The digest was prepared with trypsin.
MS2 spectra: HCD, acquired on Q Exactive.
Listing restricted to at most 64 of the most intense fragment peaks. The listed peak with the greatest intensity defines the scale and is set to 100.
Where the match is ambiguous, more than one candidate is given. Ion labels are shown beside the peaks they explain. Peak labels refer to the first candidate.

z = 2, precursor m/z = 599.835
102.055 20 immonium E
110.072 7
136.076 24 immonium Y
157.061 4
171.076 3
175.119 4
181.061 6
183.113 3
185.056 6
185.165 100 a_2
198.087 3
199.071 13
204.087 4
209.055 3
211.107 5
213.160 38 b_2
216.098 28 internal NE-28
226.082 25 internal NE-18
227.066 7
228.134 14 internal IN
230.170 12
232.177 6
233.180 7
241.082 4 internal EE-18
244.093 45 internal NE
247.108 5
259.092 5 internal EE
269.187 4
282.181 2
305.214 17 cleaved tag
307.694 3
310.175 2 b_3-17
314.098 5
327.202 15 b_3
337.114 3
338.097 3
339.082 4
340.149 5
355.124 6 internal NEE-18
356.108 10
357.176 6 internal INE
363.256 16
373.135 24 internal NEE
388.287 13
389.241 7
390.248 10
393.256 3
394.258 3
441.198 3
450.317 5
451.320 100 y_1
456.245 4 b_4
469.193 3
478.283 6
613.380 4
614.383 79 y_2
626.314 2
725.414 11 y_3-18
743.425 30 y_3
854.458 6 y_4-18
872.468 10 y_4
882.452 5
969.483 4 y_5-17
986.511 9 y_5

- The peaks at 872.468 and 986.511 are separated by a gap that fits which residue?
  The spacing of 114.043 matches asparagine (N), whose residue mass is 114.043.

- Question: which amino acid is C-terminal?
  K (lysine).

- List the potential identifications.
  VINEEYK(tmtpro) [near certain, 98%]